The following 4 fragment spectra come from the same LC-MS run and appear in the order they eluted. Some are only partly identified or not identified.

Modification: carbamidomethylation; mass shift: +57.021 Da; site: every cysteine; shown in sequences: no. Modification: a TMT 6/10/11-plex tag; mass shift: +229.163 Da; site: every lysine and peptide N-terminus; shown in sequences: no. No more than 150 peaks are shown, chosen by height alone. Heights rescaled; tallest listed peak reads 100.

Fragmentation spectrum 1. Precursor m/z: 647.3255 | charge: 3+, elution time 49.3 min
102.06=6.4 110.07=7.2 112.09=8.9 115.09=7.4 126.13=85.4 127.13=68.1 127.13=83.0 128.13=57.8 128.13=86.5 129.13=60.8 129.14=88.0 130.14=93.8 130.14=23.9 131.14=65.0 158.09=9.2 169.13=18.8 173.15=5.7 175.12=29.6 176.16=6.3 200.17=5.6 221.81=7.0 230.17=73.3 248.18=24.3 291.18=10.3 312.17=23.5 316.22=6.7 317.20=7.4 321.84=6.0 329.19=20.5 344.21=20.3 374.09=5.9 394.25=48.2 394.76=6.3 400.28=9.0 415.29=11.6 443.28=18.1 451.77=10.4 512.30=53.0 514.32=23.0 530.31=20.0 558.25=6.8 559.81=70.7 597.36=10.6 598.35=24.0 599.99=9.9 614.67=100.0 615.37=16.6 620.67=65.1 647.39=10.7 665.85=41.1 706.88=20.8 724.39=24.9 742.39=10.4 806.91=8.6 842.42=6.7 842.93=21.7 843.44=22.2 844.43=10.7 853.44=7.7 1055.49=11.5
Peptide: GGVS[Phospho]PDSEDKTPGR (99%)
Annotation: prec-98^3+ 614.67 | reporter ion 130.14 | reporter ion 129.14 | reporter ion 128.13 | reporter ion 126.13 | reporter ion 127.13 | cleaved tag 230.17 | y8^2+ 559.81 | reporter ion 127.13 | reporter ion 131.14 | reporter ion 129.13 | reporter ion 128.13 | b4-98 512.30 | y5^2+ 394.25 | y10^2+ 665.85 | y1 175.12 | b6-98 724.39 | reporter ion 130.14 | y3-17 312.17 | b10-98^2+ 706.88 | y3 329.19 | b2 344.21 | b3 443.28 | a3 415.29 | b9-98 1055.49 | y6^2+ 451.77 | y1-17 158.09 | imm R-17 112.09 | a2 316.22 | imm E 102.06 | y5^2+ isotope 394.76

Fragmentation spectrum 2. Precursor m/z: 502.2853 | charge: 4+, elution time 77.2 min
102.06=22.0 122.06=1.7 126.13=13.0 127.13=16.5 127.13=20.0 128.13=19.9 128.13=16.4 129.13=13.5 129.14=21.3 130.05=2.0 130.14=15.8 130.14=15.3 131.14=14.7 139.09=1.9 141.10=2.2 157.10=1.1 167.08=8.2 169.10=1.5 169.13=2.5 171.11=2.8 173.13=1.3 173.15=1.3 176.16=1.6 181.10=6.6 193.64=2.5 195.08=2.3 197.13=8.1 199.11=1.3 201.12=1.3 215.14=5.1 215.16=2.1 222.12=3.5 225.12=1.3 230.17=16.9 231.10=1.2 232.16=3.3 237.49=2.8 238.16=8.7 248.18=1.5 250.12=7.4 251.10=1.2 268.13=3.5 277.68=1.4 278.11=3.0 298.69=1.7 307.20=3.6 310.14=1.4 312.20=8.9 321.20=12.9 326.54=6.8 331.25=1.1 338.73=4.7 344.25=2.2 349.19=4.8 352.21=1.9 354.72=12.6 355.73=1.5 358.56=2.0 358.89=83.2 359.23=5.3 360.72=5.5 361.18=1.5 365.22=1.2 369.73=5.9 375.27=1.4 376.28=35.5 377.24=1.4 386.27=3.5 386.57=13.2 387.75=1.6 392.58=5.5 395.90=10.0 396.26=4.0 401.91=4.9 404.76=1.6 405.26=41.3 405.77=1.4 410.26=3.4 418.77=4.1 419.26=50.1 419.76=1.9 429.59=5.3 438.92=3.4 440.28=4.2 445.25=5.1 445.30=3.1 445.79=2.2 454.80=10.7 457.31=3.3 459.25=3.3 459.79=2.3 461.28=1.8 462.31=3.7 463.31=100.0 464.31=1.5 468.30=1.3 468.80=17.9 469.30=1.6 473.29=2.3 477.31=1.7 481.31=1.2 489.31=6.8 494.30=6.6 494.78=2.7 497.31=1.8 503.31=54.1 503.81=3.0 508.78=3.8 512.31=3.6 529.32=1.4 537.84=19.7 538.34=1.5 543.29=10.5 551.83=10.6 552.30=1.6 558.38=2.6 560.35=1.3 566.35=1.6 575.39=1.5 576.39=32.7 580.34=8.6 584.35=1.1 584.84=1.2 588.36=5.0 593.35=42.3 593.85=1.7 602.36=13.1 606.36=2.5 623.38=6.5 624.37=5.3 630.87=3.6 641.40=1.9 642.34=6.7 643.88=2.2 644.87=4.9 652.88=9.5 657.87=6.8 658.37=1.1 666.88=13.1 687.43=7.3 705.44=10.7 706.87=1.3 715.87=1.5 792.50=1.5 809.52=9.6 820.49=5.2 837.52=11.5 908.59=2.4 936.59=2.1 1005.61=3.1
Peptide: RAPSPVVS[Phospho]PTELSK (90%) / RAPSPVVSPT[Phospho]ELSK (5%)
Annotation, assuming the first: y2 463.31 | b6^2+ 419.26 | y1 376.28 | y3 576.39 | imm E 102.06 | reporter ion 129.14 | reporter ion 127.13 | reporter ion 128.13 | b7^2+ 468.80 | cleaved tag 230.17 | reporter ion 127.13 | reporter ion 128.13 | reporter ion 130.14 | reporter ion 130.14 | reporter ion 131.14 | reporter ion 129.13 | b10-98^2+ 602.36 | b11-98^2+ 666.88 | reporter ion 126.13 | b4^2+ 321.20 | b6 837.52 | y4 705.44 | b9-98^2+ 551.83 | b8-18^2+ 543.29 | a6 809.52 | b4-18^2+ 312.20 | internal PV 197.13 | y4-18 687.43 | b10-18^2+ 642.34 | internal PT-18 181.10 | b4-18 623.38 | b5^2+ 369.73 | b5-18^2+ 360.72 | b4-17 624.37 | b6-17 820.49 | b2-17 440.28 | b1 386.27 | b6-18^2+ 410.26 | b2 457.31 | y2^2+ 232.16 | b8-98 1005.61 | y2-18 445.30 | internal PT-28 171.11 | y3-18 558.38 | internal PV-28 169.13 | b1^2+ 193.64 | a7 908.59 | b7-18^2+ 459.79 | internal AP-28 141.10 | b7 936.59 | b4 641.40 | b6^2+ isotope 419.76 | b7^2+ isotope 469.30 | b8^2+ 552.30 | b11^2+ 715.87 | internal AP 169.10 | y2 isotope 464.31 | b3^2+ 277.68 | internal LS 201.12 | internal PT 199.11 | internal LS-28 173.13 | b11-18^2+ 706.87 | internal TE 231.10

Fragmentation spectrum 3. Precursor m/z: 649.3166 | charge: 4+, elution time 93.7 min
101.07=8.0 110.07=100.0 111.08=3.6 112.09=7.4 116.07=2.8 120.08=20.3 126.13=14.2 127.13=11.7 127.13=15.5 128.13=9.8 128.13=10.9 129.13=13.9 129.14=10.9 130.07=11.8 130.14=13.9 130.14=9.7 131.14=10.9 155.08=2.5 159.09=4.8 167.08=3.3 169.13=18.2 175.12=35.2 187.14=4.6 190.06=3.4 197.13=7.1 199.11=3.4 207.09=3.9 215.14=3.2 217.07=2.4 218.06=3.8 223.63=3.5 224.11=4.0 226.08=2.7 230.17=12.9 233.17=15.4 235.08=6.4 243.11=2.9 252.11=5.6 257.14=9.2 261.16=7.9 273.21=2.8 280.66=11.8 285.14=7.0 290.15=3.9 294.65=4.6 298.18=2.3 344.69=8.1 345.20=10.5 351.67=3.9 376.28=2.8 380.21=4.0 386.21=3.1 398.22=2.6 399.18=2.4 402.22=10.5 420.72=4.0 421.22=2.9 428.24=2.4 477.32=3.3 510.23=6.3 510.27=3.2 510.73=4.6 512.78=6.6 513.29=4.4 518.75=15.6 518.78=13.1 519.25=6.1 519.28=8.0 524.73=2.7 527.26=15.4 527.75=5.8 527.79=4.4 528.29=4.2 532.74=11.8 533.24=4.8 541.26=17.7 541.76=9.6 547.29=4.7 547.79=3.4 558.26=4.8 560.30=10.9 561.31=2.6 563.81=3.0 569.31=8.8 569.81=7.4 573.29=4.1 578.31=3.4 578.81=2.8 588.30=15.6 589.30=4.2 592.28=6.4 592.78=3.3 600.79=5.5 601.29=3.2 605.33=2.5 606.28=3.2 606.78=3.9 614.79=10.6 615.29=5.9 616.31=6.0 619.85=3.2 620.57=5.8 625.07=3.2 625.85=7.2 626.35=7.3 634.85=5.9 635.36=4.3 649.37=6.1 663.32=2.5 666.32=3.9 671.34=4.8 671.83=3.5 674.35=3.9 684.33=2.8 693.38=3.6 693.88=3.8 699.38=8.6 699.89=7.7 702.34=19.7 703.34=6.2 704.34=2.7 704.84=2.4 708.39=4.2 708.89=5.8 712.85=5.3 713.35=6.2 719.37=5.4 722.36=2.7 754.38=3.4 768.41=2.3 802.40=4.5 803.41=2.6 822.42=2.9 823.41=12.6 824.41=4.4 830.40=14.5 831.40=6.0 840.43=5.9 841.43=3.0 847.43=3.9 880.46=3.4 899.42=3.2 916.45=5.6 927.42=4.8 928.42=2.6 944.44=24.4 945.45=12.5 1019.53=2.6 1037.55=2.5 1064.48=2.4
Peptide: DGWNQNHFITPVST[Phospho]LERDR (70%) / DGWNQNHFITPVS[Phospho]TLERDR (20%) / DGWNQNHFIT[Phospho]PVSTLERDR (10%)
Annotation, assuming the first: imm H 110.07 | y1 175.12 | b6 944.44 | imm F 120.08 | b4 702.34 | internal PV-28 169.13 | b7^2+ 541.26 | b3 588.30 | reporter ion 127.13 | internal FI-28 233.17 | b5 830.40 | reporter ion 126.13 | reporter ion 130.14 | reporter ion 129.13 | cleaved tag 230.17 | b6 isotope 945.45 | b7-17^2+ 532.74 | reporter ion 127.13 | reporter ion 129.14 | reporter ion 131.14 | reporter ion 128.13 | a3 560.30 | b8^2+ 614.79 | b1 345.20 | b2 402.22 | reporter ion 128.13 | reporter ion 130.14 | b7^2+ isotope 541.76 | internal HF-28 257.14 | y5^2+ 344.69 | imm Q 101.07 | internal FI 261.16 | imm R-17 112.09 | internal PV 197.13 | internal HF 285.14 | b4 isotope 703.34 | b10-18^2+ isotope 713.35 | b5 isotope 831.40 | y11-98^2+ 634.85 | b8^2+ isotope 615.29 | y12-98^2+ isotope 708.89 | a6 916.45 | internal NH 252.11 | b10-18^2+ 712.85 | imm W 159.09 | y4-17 558.26 | b6-17 927.42 | b9^2+ 671.34 | internal IT-28 187.14 | a5 802.40 | y9-98^2+ 527.79 | y11-98^2+ isotope 635.36 | y12-98^2+ 708.39 | b3 isotope 589.30 | y9-98^2+ isotope 528.29 | internal NH-28 224.11 | b8-17^2+ isotope 606.78 | y2 290.15 | a4 674.35 | imm H isotope 111.08 | y3^2+ 223.63 | b9^2+ isotope 671.83 | y10-98^2+ 578.31 | internal TP 199.11 | b8-17^2+ 606.28 | internal IT 215.14 | y6-98^2+ 386.21 | internal NQ 243.11 | b4-18 684.33 | y10-98^2+ isotope 578.81 | a3 isotope 561.31 | internal HFI 398.22 | a5 isotope 803.41 | b6-17 isotope 928.42 | y3-18 428.24 | b7-17 1064.48 | internal NHF 399.18 | internal TPV 298.18

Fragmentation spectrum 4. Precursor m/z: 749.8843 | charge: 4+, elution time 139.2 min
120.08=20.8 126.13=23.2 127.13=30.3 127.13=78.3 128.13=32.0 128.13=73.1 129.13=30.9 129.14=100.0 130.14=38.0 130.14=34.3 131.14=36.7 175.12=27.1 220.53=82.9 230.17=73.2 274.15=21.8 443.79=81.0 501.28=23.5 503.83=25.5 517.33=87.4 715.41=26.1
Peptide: KGLEFPM[Oxidation]TDLDM[Oxidation]LS[Phospho]PIHTPQR (45%) / KGLEFPM[Oxidation]T[Phospho]DLDM[Oxidation]LSPIHTPQR (10%) / KGLEFPM[Oxidation]TDLDM[Oxidation]LSPIHT[Phospho]PQR (5%) / none of these (40%)
Annotation, assuming the first: reporter ion 129.14 | b5^2+ 517.33 | b4^2+ 443.79 | reporter ion 127.13 | cleaved tag 230.17 | reporter ion 128.13 | reporter ion 130.14 | reporter ion 131.14 | reporter ion 130.14 | reporter ion 128.13 | reporter ion 129.13 | reporter ion 127.13 | y1 175.12 | y4 501.28 | reporter ion 126.13 | imm F 120.08

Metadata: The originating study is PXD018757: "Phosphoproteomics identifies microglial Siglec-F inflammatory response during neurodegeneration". Taxonomy: Mus musculus. The sample: method: TMT labelled, phosphopeptide enrichment, LC-MS/MS. Protein digestion was performed with trypsin. Dissociation method: HCD.